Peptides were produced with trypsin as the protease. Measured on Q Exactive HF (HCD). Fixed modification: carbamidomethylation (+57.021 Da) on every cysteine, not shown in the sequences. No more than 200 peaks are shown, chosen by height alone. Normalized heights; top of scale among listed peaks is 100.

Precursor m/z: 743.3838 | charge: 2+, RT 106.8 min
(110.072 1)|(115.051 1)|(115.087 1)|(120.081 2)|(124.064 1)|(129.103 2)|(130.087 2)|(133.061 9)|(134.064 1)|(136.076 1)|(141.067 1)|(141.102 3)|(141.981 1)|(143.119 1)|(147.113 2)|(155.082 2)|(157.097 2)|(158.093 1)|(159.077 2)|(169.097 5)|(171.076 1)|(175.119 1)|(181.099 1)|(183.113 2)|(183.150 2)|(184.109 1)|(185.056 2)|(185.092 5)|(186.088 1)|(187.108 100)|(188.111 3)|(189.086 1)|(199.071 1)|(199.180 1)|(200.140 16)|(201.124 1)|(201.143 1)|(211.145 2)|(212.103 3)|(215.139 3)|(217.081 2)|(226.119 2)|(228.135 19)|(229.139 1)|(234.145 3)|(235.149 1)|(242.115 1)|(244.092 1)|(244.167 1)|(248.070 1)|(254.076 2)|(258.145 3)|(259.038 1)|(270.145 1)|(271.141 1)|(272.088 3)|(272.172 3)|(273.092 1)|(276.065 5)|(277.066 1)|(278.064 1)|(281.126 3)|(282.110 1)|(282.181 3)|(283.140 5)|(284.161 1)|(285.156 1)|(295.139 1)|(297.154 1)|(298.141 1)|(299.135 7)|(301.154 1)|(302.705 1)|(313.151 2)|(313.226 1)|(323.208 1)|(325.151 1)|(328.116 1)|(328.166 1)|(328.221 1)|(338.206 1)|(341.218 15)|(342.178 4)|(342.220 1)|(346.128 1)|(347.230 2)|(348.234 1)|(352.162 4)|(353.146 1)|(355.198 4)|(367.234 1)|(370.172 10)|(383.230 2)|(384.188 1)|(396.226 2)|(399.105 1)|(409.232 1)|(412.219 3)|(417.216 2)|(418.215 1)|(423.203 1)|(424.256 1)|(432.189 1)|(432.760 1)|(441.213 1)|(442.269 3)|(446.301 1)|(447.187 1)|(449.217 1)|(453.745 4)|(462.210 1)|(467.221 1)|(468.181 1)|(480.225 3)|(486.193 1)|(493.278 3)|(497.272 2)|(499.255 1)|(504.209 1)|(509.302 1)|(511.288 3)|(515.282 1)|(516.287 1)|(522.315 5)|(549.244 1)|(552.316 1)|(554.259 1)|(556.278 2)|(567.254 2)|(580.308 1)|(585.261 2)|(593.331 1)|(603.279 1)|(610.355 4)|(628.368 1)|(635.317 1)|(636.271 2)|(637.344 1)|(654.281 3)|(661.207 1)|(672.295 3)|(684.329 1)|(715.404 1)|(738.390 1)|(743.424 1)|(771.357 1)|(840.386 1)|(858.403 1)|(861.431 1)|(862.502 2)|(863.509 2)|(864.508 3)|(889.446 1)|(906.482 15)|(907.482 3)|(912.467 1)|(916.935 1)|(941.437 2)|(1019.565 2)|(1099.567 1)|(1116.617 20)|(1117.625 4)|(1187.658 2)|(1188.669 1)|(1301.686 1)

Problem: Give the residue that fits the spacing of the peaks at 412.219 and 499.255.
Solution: It works out to 87.036, which fits serine (S) (residue mass 87.032).

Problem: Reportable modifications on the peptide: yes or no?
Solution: No modification to report.

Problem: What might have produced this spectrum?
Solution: NLITSVSSGAGSGPAPA (very high, 99%)

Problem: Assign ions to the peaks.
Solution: 155.082 internal GP | 169.097 y2-H2O | 171.076 internal TS-H2O | 186.088 internal GAG | 187.108 y2 | 188.111 y2 isotope | 189.086 internal TS | 200.140 a2 | 201.143 a2 isotope | 215.139 internal IT | 226.119 internal GPA | 228.135 b2 | 229.139 b2 isotope | 242.115 internal SGP | 258.145 y3 | 299.135 internal GSGP | 313.151 internal SGPA | 313.226 a3 | 323.208 b3-H2O | 328.221 internal LIT | 341.218 b3 | 342.220 b3 isotope | 355.198 y4 | 412.219 y5 | 424.256 b4-H2O | 442.269 b4 | 499.255 y6 | 511.288 b5-H2O | 556.278 y7 | 610.355 b6-H2O | 628.368 b6 | 684.329 y9 | 715.404 b7 | 840.386 y11-H2O | 858.403 y11

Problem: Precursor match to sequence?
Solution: +4.0 ppm, based on a calculated m/z of 743.3808.

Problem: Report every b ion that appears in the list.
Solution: b2, b3, b4, b6 and b7.